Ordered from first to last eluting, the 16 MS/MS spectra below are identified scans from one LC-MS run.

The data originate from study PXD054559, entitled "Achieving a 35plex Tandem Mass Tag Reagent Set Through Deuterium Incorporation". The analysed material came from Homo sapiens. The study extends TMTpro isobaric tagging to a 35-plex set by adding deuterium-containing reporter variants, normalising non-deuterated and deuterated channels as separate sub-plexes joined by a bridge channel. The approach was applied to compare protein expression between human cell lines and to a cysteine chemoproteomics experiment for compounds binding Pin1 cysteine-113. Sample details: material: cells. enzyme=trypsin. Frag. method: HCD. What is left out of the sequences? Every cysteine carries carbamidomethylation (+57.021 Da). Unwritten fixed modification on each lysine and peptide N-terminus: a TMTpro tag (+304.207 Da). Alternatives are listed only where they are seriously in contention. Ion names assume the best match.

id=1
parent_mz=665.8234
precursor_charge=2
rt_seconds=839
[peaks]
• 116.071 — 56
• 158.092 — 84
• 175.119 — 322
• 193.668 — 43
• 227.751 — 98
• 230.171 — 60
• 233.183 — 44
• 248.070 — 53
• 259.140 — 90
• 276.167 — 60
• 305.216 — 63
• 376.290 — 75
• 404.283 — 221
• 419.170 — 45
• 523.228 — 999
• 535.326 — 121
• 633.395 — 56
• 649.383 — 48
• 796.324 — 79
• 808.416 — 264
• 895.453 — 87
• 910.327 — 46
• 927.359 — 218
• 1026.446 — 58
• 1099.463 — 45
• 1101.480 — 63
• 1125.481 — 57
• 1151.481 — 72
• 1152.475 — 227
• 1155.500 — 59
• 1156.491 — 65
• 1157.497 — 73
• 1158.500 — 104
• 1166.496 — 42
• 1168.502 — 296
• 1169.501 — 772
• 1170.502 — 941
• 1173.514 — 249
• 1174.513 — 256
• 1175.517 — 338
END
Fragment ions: y1+ +R (175.119), y2+ +T (276.167), y4+ +SC (523.228), y7+ +TGD (796.324), y8+ +M (927.359), b1+ +V (404.283), b2+ +M (535.326), b5+ +TGD (808.416), b6+ +S (895.453), y1-NH3+ (158.092), y2-NH3+ (259.140), y3-NH3+ (419.170), y8-NH3+ (910.327), a1+ (376.290), tag ion (305.216)
Best hit: VMTGDSCTR (99%)
Chemical formula: C46[13C]7H92N14[15N]2O19S2
Source protein: Cytoplasmic tRNA 2-thiolation protein 2 (CTU2, Q2VPK5)
Protein's organism: Homo sapiens
Neutral mass: 1329.632 Da

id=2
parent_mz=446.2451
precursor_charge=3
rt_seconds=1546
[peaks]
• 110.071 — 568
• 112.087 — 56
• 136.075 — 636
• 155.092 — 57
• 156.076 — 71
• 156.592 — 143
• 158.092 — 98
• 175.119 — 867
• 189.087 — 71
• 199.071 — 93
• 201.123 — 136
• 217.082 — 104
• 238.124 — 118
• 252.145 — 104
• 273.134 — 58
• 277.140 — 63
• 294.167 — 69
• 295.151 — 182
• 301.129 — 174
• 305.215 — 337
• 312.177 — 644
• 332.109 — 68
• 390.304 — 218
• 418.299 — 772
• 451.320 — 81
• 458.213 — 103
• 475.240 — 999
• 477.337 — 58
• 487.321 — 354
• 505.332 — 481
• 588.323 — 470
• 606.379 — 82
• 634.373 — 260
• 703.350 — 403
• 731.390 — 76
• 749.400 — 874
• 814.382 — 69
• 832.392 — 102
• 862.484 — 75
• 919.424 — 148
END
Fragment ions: y1+ +R (175.119), y2+ +H (312.177), y2++ (156.592), y3+ +Y (475.240), y3++ (238.124), y4+ +L (588.323), y5+ +D (703.350), y6+ +E (832.392), y7+ +S (919.424), b1+ +L (418.299), b2+ +S (505.332), b3+ +E (634.373), b4+ +D (749.400), b5+ +L (862.484), y1-NH3+ (158.092), y2-H2O+ (294.167), y2-NH3+ (295.151), y3-NH3+ (458.213), y6-H2O+ (814.382), b2-H2O+ (487.321), b4-H2O+ (731.390), a1+ (390.304), a2+ (477.337), a3+ (606.379), internal-SE-CO (189.087), internal-SE-H2O (199.071), internal-SE (217.082), internal-YH-CO (273.134), internal-YH (301.129), internal-SED (332.109), imm H (110.071), imm R-NH3 (112.087), imm Y (136.075), tag ion (305.215)
Best hit: LSEDLYHR (99%)
Chemical formula: C53[13C]7H94N14[15N]2O18
Source protein: Chondroitin sulfate synthase 2 (CHPF, Q8IZ52)
Protein's organism: Homo sapiens
Neutral mass: 1335.713 Da

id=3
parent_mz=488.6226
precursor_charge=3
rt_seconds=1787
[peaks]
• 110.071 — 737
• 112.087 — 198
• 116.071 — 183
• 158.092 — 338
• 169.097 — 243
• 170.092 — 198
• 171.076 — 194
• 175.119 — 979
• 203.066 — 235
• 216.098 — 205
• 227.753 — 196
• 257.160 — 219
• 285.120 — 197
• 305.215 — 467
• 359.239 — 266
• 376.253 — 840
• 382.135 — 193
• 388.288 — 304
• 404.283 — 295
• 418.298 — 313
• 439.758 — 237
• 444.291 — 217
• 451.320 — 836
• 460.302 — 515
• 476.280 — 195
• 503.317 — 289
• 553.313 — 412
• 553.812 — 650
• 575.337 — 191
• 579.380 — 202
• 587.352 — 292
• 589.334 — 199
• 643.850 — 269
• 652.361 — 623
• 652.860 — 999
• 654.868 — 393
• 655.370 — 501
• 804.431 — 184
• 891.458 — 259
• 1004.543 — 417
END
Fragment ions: y1+ +R (175.119), y3+ +AL (359.239), y5+ +VE (587.352), b7++ (553.313), y1-NH3+ (158.092), imm R-NH3 (112.087), tag ion (305.215)
Best hit: RLSSEVEALR (90%)
Chemical formula: C56[13C]7H111N17[15N]2O20
Source protein: Desmoplakin (DSP, P15924)
Protein's organism: Homo sapiens
Neutral mass: 1462.846 Da

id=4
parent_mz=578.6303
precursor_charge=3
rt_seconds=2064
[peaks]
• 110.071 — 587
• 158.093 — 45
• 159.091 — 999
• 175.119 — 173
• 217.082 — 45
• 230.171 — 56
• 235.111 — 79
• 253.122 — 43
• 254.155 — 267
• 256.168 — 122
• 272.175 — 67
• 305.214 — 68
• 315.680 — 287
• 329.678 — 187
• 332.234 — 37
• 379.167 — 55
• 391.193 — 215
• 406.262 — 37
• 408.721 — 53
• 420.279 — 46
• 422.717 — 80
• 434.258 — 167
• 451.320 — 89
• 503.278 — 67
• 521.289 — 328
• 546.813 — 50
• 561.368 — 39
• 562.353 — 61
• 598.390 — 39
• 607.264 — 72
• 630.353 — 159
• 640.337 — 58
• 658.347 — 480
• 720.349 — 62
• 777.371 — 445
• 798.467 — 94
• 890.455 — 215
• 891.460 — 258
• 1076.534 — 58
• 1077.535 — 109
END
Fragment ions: y1+ +R (175.119), y3+ +SE (391.193), y5+ +TD (607.264), y6+ +L (720.349), y7+ +G (777.371), y8+ +I (890.455), y9+ +W (1076.534), b1+ +E (434.258), b2+ +S (521.289), b3+ +H (658.347), b3++ (329.678), b4++ +W (422.717), y1-NH3+ (158.093), b2-H2O+ (503.278), b3-H2O+ (640.337), a1+ (406.262), a3+ (630.353), internal-TD (217.082), imm H (110.071), imm W (159.091), tag ion (305.214)
Best hit: ESHWIGLTDSER (99%)
Chemical formula: C69[13C]7H117N19[15N]2O25
Source protein: Collectin-12 (COLEC12, Q5KU26)
Protein's organism: Homo sapiens
Neutral mass: 1732.869 Da

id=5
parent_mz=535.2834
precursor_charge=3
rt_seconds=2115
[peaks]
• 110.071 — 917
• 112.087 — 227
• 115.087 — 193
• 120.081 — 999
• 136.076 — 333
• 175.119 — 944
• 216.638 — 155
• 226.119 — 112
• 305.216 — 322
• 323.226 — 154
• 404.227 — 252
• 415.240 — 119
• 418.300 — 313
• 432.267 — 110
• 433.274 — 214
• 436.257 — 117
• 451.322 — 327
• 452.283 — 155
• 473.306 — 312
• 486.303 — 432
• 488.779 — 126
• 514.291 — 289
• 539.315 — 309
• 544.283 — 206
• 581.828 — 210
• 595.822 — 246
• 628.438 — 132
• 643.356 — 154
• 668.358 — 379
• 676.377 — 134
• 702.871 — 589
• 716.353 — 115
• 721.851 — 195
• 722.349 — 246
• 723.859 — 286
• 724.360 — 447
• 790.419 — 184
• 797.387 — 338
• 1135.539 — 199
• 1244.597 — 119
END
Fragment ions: y1+ +R (175.119), y3+ +TR (432.267), y3++ (216.638), y6++ +FVE (404.227), b1+ +F (452.283), b2+ +S (539.315), b3+ +E (668.358), y3-NH3+ (415.240), y4-NH3+ (544.283), y5-NH3+ (643.356), y6-NH3+ (790.419), y9-NH3+ (1135.539), imm R-NH3 (112.087), imm F (120.081), tag ion (305.216)
Best hit: FSEEFVETRR (99%)
Chemical formula: C65[13C]7H111N17[15N]2O22
Source protein: Sorting nexin-30 (SNX30, Q5VWJ9)
Protein's organism: Homo sapiens
Neutral mass: 1602.828 Da

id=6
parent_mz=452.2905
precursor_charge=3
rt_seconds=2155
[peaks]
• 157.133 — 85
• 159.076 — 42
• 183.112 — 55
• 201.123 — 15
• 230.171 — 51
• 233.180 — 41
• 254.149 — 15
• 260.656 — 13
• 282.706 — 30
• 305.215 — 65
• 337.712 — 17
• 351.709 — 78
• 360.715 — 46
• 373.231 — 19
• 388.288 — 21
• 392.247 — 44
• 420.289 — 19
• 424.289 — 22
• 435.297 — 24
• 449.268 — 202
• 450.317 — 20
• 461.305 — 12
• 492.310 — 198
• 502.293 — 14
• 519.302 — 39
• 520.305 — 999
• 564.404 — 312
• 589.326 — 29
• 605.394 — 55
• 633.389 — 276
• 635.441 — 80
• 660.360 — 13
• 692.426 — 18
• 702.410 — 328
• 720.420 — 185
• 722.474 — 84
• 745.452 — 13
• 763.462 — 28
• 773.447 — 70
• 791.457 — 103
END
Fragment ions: y2+ +IK (564.404), y2++ (282.706), y3+ +A (635.441), y4+ +S (722.474), b1+ +S (392.247), b2+ +G (449.268), b3+ +A (520.305), b4+ +I (633.389), b5+ +S (720.420), b6+ +A (791.457), b3-H2O+ (502.293), b5-H2O+ (702.410), b6-H2O+ (773.447), a3+ (492.310), a4+ (605.394), a5+ (692.426), a6+ (763.462), internal-SA (159.076), internal-IS-H2O (183.112), internal-IS (201.123), tag ion (305.215)
Best hit: SGAISAIK (99%)
Chemical formula: C48[13C]14H109N11[15N]4O17
Source protein: Negative elongation factor E (NELFE, P18615)
Protein's organism: Homo sapiens
Neutral mass: 1353.850 Da

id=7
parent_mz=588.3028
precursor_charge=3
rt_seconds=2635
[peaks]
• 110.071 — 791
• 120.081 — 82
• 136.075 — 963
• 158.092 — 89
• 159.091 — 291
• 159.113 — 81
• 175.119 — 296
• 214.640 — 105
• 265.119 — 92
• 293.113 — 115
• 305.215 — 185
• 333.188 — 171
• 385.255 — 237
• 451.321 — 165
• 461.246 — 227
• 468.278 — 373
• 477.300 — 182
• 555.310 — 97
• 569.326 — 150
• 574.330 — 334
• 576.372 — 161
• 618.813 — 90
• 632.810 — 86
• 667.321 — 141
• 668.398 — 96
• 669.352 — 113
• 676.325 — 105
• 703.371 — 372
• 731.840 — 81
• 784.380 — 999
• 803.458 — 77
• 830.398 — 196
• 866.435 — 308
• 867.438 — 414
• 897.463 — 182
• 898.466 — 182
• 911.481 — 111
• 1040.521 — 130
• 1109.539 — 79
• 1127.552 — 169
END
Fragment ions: y1+ +R (175.119), y3+ +AS (333.188), y4+ +Q (461.246), y5+ +L (574.330), y6+ +E (703.371), y7+ +Y (866.435), b1+ +Y (468.278), b2+ +S (555.310), b3+ +N (669.352), b4+ +D (784.380), b5+ +L (897.463), y1-NH3+ (158.092), internal-YE-CO (265.119), internal-YE (293.113), imm Y (136.075), tag ion (305.215), b5+ isotope (898.466)
Best hit: YSNDLYELQASR (99%)
Chemical formula: C71[13C]7H120N18[15N]2O26
Source protein: Host cell factor 1 (HCFC1, P51610)
Protein's organism: Homo sapiens
Neutral mass: 1761.887 Da

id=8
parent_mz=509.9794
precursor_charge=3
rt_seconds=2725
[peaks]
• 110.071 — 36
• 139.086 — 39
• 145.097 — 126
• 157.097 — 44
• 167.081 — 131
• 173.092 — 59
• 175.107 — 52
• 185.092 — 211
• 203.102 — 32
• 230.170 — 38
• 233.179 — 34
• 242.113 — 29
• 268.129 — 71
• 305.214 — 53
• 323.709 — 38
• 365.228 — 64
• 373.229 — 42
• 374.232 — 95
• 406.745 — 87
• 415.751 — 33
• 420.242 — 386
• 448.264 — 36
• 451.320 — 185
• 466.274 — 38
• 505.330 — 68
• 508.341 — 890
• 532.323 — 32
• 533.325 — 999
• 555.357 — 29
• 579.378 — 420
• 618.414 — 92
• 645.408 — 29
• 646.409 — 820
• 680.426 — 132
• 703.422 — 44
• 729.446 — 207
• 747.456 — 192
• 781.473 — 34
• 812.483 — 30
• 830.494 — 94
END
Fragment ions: y1+ +K (451.320), y2+ +G (508.341), y3+ +A (579.378), y4+ +T (680.426), y5+ +T (781.473), b1+ +D (420.242), b2+ +L (533.325), b3+ +L (646.409), b4+ +T (747.456), b4-H2O+ (729.446), b5-H2O+ (830.494), a2+ (505.330), a3+ (618.414), internal-TA-CO (145.097), internal-TA (173.092), internal-TT-CO (175.107), internal-TT-H2O (185.092), internal-TT (203.102), tag ion (305.214)
Best hit: DLLTTTAGK (99%)
Chemical formula: C55[13C]14H120N12[15N]4O21
Source protein: Probable JmjC domain-containing histone demethylation protein 2C (JMJD1C, Q15652)
Protein's organism: Homo sapiens
Neutral mass: 1526.916 Da

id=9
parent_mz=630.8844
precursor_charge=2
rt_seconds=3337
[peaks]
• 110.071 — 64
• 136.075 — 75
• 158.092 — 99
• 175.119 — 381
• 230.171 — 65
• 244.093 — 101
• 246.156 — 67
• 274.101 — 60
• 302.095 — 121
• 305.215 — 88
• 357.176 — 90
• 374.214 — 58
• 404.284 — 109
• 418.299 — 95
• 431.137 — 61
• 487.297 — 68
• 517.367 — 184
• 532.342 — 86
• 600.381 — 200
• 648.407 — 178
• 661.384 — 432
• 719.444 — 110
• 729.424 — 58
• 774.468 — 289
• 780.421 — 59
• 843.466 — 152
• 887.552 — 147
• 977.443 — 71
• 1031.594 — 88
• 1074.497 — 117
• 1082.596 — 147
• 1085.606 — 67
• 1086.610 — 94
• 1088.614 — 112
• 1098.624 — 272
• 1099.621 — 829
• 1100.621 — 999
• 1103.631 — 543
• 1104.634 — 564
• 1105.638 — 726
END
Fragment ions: y1+ +R (175.119), y2+ +A (246.156), y3+ +Q (374.214), y4+ +L (487.297), y5+ +I (600.381), y6+ +E (729.424), y7+ +N (843.466), b1+ +L (418.299), b2+ +N (532.342), b3+ +E (661.384), b4+ +I (774.468), b5+ +L (887.552), y1-NH3+ (158.092), internal-NEI (357.176), tag ion (305.215)
Best hit: LNEILQAR (99%)
Chemical formula: C49[13C]7H98N14[15N]2O16
Neutral mass: 1259.754 Da

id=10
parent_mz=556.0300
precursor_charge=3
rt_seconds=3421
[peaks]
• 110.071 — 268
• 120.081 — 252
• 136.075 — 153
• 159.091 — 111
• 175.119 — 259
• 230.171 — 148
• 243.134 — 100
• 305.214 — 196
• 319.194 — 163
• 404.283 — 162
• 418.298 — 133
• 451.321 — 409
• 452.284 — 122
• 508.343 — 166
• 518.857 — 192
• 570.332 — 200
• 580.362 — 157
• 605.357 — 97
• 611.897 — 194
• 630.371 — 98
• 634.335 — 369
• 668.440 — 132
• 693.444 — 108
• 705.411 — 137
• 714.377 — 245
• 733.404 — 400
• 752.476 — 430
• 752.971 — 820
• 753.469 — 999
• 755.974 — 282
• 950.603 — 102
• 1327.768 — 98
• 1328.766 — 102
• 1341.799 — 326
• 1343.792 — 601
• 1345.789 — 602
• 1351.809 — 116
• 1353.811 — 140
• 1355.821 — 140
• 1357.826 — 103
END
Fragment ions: y1+ +R (175.119), y5+ (630.371), b1+ +V (404.283), b4++ +KTV (518.857), b5++ +W (611.897), b6++ +L (668.440), imm W (159.091), tag ion (305.214)
Best hit: VKTVWLVGR (90%)
Chemical formula: C66[13C]14H134N16[15N]4O17
Source protein: NADPH:adrenodoxin oxidoreductase, mitochondrial (FDXR, P22570)
Protein's organism: Homo sapiens
Neutral mass: 1665.068 Da

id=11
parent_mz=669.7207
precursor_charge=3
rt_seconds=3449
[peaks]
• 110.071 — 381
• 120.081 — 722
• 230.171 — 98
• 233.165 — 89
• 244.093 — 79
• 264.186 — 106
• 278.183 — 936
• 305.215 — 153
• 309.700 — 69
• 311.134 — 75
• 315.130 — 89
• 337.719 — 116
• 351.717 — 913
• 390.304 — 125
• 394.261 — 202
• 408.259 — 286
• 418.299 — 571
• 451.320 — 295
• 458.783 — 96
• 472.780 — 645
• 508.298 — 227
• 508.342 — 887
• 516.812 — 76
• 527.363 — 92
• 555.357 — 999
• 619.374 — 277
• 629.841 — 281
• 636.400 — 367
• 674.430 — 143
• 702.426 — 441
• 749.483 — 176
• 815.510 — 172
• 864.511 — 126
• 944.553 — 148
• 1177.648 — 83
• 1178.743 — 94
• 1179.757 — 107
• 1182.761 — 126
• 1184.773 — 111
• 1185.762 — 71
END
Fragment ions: y1+ +K (451.320), y2+ +G (508.342), y3+ +Q (636.400), y4+ +L (749.483), y5+ +D (864.511), b1+ +I (418.299), b2+ +H (555.357), b2++ (278.183), b3+ +F (702.426), b3++ (351.717), b4+ +I (815.510), b4++ (408.259), b5+ +E (944.553), b5++ (472.780), b6++ +A (508.298), b8++ +QD (629.841), y3-NH3+ (619.374), a1+ (390.304), a2+ (527.363), a3+ (674.430), internal-QD (244.093), internal-AQD (315.130), imm H (110.071), imm F (120.081), tag ion (305.215)
Best hit: IHFIEAQDLQGK (99%)
Chemical formula: C79[13C]14H149N19[15N]4O25
Source protein: Extended synaptotagmin-2 (ESYT2, A0FGR8)
Protein's organism: Homo sapiens
Neutral mass: 2006.140 Da

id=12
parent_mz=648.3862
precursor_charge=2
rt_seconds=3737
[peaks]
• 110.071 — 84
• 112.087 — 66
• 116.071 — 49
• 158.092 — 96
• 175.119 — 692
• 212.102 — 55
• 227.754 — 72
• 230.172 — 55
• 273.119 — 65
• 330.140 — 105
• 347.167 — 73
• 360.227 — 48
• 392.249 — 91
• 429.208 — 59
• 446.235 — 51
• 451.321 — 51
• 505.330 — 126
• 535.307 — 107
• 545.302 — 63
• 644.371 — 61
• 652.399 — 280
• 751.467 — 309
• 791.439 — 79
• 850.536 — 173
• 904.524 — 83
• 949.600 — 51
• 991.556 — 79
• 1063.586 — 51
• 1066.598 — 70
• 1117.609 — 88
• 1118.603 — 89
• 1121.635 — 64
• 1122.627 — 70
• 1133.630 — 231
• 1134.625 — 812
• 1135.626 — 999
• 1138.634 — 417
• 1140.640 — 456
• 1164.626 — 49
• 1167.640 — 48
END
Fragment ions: y1+ +R (175.119), y3+ +GD (347.167), y4+ +V (446.235), y5+ +V (545.302), y6+ +V (644.371), y7+ +F (791.439), y8+ +L (904.524), b1+ +S (392.249), b2+ +L (505.330), b3+ +F (652.399), b4+ +V (751.467), b5+ +V (850.536), b6+ +V (949.600), y1-NH3+ (158.092), y2-NH3+ (273.119), y3-NH3+ (330.140), y4-NH3+ (429.208), internal-LFV (360.227), imm R-NH3 (112.087)
Best hit: SLFVVVGDR (99%)
Chemical formula: C53[13C]7H99N13[15N]2O16
Source protein: RNA cytidine acetyltransferase (NAT10, Q9H0A0)
Protein's organism: Homo sapiens
Neutral mass: 1294.758 Da

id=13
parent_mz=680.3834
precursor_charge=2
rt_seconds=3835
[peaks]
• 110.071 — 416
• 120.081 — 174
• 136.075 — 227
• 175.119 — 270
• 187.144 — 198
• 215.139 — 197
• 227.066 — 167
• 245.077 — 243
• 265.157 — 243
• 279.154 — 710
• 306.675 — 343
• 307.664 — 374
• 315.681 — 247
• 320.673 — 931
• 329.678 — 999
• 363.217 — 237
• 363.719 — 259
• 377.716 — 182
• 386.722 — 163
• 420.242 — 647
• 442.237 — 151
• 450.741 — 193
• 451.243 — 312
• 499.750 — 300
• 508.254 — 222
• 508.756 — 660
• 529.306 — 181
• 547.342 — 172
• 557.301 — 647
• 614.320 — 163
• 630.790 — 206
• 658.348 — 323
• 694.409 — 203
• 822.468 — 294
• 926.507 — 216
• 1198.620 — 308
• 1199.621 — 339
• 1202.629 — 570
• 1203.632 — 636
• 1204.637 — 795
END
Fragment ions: y1+ +R (175.119), y7+ (926.507), b2+ +EL (547.342), b3+ +F (694.409), b4+ +Q (822.468), imm F (120.081), imm Y (136.075)
Best hit: ELFQYISR (90%)
Chemical formula: C57[13C]7H99N13[15N]2O17
Source protein: Intraflagellar transport protein 46 homolog (IFT46, Q9NQC8)
Protein's organism: Homo sapiens
Neutral mass: 1358.752 Da

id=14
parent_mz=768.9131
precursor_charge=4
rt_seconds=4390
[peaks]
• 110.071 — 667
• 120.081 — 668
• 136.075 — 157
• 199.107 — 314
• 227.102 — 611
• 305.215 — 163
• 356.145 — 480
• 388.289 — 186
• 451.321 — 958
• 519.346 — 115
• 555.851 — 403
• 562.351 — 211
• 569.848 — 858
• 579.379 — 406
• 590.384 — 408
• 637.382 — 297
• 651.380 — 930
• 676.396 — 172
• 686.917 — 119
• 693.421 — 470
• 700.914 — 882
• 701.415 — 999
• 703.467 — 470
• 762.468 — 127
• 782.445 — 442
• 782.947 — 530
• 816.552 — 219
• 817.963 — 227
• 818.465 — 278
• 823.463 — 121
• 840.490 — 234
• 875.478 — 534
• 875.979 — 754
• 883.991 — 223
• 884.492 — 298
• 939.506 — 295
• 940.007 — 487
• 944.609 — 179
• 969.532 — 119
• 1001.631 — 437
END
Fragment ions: y1+ +K (451.321), y2+ +Q (579.379), y3+ +N (693.421), y4+ +F (840.490), y5+ +E (969.532), b2+ +TI (519.346), b3+ +A (590.384), b4+ +I (703.467), b5+ +L (816.552), b7+ +GA (944.609), b8+ +G (1001.631), b9++ +H (569.848), b10++ +Y (651.380), b11++ +V (700.914), b12++ +Y (782.445), b13++ +A (817.963), b14++ +D (875.478), b15++ +Q (939.506), y2-NH3+ (562.351), y3-NH3+ (676.396), y4-NH3+ (823.463), internal-PE-CO (199.107), internal-PE (227.102), internal-PEE (356.145), imm H (110.071), imm F (120.081), imm Y (136.075), tag ion (305.215), b11++ isotope (701.415), b12++ isotope (782.947), b13++ isotope (818.465), b14++ isotope (875.979), b15++ isotope (940.007)
Best hit: TIAILGAGHYVYADQPEEFNQK (99%)
Chemical formula: C128[13C]14H216N30[15N]4O41
Source protein: 1-acylglycerol-3-phosphate O-acyltransferase ABHD5 (ABHD5, Q8WTS1)
Protein's organism: Homo sapiens
Neutral mass: 3071.623 Da

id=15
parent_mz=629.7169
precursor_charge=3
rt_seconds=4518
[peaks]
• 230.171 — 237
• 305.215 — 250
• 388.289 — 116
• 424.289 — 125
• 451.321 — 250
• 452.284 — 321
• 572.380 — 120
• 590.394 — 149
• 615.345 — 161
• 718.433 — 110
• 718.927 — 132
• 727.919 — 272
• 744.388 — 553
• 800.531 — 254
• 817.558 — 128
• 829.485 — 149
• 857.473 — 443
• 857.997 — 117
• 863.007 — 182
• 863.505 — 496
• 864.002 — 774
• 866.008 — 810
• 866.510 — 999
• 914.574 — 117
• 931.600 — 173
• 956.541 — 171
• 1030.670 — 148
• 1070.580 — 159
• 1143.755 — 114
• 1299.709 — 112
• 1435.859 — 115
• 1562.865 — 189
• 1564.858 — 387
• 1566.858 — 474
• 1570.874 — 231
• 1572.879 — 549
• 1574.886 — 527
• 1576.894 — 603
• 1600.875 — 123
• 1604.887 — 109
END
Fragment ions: y1+ +K (451.321), y4+ +PLR (817.558), y5+ +N (931.600), y6+ +V (1030.670), y7+ +L (1143.755), y7++ (572.380), y9+ +YE (1435.859), y9++ (718.433), b1+ +F (452.284), b2+ +Y (615.345), b3+ +E (744.388), b4+ +L (857.473), b5+ +V (956.541), b6+ +N (1070.580), y2-NH3+ (590.394), y4-NH3+ (800.531), y5-NH3+ (914.574), a1+ (424.289), tag ion (305.215)
Best hit: FYELVNPLRK (99%)
Chemical formula: C77[13C]14H145N17[15N]4O21
Source protein: Progesterone-induced-blocking factor 1 (PIBF1, Q8WXW3)
Protein's organism: Homo sapiens
Neutral mass: 1886.129 Da

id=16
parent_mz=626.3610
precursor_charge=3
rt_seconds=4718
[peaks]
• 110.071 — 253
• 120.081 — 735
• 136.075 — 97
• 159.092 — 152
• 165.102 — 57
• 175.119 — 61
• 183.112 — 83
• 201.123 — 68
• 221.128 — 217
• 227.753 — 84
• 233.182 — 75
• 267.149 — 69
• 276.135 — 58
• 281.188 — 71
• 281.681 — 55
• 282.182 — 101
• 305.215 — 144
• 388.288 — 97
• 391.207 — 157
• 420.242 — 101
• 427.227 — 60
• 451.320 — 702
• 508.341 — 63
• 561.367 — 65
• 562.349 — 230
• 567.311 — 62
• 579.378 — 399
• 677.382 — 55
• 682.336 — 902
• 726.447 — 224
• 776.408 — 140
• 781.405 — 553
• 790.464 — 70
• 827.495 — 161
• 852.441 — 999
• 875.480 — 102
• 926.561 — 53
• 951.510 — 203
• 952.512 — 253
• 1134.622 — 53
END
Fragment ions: y1+ +K (451.320), y2+ +Q (579.378), y3+ +F (726.447), y4+ +T (827.495), y5+ +V (926.561), b1+ +D (420.242), b2+ +F (567.311), b3+ +D (682.336), b4+ +V (781.405), b5+ +A (852.441), b6+ +V (951.510), y2-H2O+ (561.367), y2-NH3+ (562.349), y2-NH3++ (281.681), internal-VT-H2O (183.112), internal-VT (201.123), internal-FQ (276.135), imm F (120.081), tag ion (305.215)
Best hit: DFDVAVVTFQK (99%)
Chemical formula: C75[13C]14H139N15[15N]4O24
Source protein: Protein mono-ADP-ribosyltransferase PARP14 (PARP14, Q460N5)
Protein's organism: Homo sapiens
Neutral mass: 1876.061 Da